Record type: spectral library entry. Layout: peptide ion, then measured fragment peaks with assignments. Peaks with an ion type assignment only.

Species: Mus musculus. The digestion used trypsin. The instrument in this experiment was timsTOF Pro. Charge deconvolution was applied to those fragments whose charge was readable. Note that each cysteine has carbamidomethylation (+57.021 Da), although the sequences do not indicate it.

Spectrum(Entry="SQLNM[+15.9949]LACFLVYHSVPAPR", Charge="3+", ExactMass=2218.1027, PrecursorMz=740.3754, mz=np.array([343.2032,400.1947,440.2586,443.2234,626.3591,639.3443,763.4163,888.9430,926.4816,1002.5125,1025.5481,1138.6357,1276.5969,1285.6907,1445.7212,1516.7672,1629.8510,1761.8486,1826.9240,1890.9266,1940.0129,1986.9930,2004.0135]), i=np.array([56,76,270,71,290,95,288,74,338,534,281,130,64,125,423,523,553,62,112,999,83,53,248]), ann=["y3","int(VYH)","y4","b4","y6","b6-CH4SO","y7","y15++","y8","y17++","y9","y10","b11-NH3","y11","y12","y13","y14","b15-H2O","y16-CH4SO","y16","y17-CH4SO","y17-NH3","y17"])
Assignment confidence: 99%

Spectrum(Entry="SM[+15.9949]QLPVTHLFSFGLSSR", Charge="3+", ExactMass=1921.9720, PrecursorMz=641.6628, mz=np.array([235.0754,299.1329,345.1199,363.1313,412.2158,435.2329,476.2185,498.2720,503.2660,519.2923,548.3177,573.2676,577.2874,666.3528,672.3286,753.3870,772.4323,900.4568,910.4484,1013.5408,1023.5287,1150.5999,1251.6422,1333.7097,1429.7377,1447.7653,1560.8517,1671.8824,1688.9080,1922.9862]), i=np.array([21,18,14,157,15,65,77,28,18,38,95,18,32,56,29,150,19,202,50,64,19,92,98,42,34,999,230,291,273,464]), ann=["b2","b3-CH4SO","b3-H2O","b3","b4-CH4SO","int(PVTH)","b4","y9-H2O++","b9-H2O++","y5","int(PVTHL)","b5","b10-NH3++","y6","b6","y7","y14-NH3++","y8","b8","y9","b9","y10","y11","y12-NH3","y13-H2O","y13","y14","y15-NH3","y15","precursor"])
Assignment confidence: 99%